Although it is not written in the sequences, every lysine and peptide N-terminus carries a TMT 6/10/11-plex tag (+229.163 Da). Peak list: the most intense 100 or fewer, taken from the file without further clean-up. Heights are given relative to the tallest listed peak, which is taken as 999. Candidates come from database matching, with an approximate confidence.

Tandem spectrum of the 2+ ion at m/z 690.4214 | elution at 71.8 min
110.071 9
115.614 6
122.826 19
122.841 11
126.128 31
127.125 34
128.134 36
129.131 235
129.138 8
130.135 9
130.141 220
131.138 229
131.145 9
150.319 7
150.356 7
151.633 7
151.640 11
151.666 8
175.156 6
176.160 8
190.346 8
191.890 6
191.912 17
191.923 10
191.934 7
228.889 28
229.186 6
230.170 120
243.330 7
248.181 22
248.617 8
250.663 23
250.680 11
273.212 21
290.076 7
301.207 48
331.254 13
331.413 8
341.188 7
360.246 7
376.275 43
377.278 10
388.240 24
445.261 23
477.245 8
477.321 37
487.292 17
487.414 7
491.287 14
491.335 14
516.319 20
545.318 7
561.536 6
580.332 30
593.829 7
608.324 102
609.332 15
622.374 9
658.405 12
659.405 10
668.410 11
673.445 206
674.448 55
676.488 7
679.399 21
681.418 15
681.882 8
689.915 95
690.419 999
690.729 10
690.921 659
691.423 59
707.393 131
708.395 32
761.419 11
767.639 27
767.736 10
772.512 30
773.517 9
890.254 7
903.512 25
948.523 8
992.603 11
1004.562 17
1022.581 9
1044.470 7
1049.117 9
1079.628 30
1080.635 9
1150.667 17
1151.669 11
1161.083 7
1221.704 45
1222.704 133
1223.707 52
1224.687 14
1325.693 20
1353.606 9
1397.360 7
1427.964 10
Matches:
  ASGYVPVTK | 0.99
Modifications: only the fixed ones; Molecular formula: C58[13C]8H108N12[15N]2O17; Precursor mass error: +4.1 ppm; Cleavages seen: 7 of 8; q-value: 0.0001; Observed mass: 1378.828 Da
Assignments:
reporter ion: 126.13
reporter ion: 127.13
reporter ion: 128.13
reporter ion: 129.13
reporter ion: 129.14
reporter ion: 130.14
reporter ion: 130.14
reporter ion: 131.14
reporter ion: 131.15
tag ion: 230.17
a1: 273.21
b1: 301.21
a2: 360.25
y1: 376.28
y1 iso1: 377.28
b2: 388.24
b3: 445.26
y2: 477.32
a4: 580.33
b4: 608.32
b4 iso1: 609.33
y4: 673.45
y4 iso1: 674.45
a5: 679.40
p-H2O^2+: 681.42
p^2+: 690.42
p^2+ iso1: 690.92
p^2+ iso2: 691.42
b5: 707.39
b5 iso1: 708.40
y5: 772.51
y5 iso1: 773.52
b7: 903.51
y7: 992.60
b8: 1004.56
y8: 1079.63
y8 iso1: 1080.64

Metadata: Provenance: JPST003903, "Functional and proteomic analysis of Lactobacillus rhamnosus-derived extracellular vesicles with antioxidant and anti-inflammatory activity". The sample was sourced from Lacticaseibacillus rhamnosus. Experimental condition: strain: BS-Pro-8 (KCTC 15876BP); material: bacterial vesicles (extracellular vesicles and cell-derived vesicles, pooled); method: TMT 6-plex, nano-LC C18, Orbitrap Exploris 480; tmt channels: extracellular vesicles and cell-derived vesicles. Digested with trypsin. Fragmentation = HCD.